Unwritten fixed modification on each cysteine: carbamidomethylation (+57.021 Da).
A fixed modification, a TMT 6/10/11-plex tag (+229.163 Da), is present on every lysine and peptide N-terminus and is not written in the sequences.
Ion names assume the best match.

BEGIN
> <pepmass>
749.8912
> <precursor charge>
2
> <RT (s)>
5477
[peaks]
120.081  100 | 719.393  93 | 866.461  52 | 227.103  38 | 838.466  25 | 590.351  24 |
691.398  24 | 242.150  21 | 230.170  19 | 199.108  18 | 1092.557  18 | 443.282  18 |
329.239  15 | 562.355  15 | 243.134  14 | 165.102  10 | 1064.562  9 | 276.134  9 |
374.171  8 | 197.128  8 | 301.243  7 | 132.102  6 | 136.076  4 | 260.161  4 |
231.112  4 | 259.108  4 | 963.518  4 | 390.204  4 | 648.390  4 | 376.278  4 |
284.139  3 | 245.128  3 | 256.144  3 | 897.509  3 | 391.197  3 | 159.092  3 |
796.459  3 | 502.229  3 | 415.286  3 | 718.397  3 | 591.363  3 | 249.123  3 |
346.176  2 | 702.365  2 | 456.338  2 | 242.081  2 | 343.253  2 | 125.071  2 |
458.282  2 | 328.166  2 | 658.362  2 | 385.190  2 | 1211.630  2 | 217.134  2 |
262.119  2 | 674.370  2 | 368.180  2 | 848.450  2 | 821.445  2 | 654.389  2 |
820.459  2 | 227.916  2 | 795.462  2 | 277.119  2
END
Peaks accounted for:
132.102  y1
260.161  y2
329.239  b1
443.282  b2
590.351  b3
719.393  b4
866.461  b5
963.518  b6
1092.557  b7
242.150  y2-H2O
243.134  y2-NH3
390.204  y3-NH3
702.365  b4-NH3
848.450  b5-H2O
301.243  a1
415.286  a2
562.355  a3
691.398  a4
838.466  a5
1064.562  a7
199.108  internal PE-CO
217.134  internal FP-CO
227.103  internal PE
245.128  internal FP
249.123  internal FE-CO
259.108  internal FE-H2O
262.119  internal NF
276.134  internal FQ
277.119  internal FE
374.171  internal EFP
502.229  internal PEFQ
120.081  F immonium
230.170  whole tag
Peptide: VNFEFPEFQL - very strong
Formula: C70[13C]4H104N13[15N]O19; Theoretical neutral mass: 1497.7707 Da; Mass error: -1.9 ppm; Bond coverage: 9 of 9; Taxon: Homo sapiens; Cleavage: one end was not made by the enzyme; Residues the ladder does not order: none

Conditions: The biological source of the sample is Homo sapiens. The study asks how N-glycosylation and ER quality control factors limit plasma membrane trafficking of PMP22 and its Charcot-Marie-Tooth disease variants. Myc-tagged wild type, glycosylation-deficient N41Q and unstable L16P PMP22 were expressed in HEK293 cells and co-immunoprecipitated with anti-myc beads; interacting proteins were quantified by TMT 6-plex against mock (untagged) controls. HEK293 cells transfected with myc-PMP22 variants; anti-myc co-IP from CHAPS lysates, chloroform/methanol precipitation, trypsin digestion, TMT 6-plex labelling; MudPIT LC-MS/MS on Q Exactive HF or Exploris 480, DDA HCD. Recorded for this sample: strain: HEK293; material: cell lysate; treatment: anti-myc co-immunoprecipitation (PMP22 bait); extract: anti-myc immunoprecipitate; method: TMT 6-plex, MudPIT LC-MS/MS. Digestion of the proteins employed trypsin. Fragmentation mode: HCD.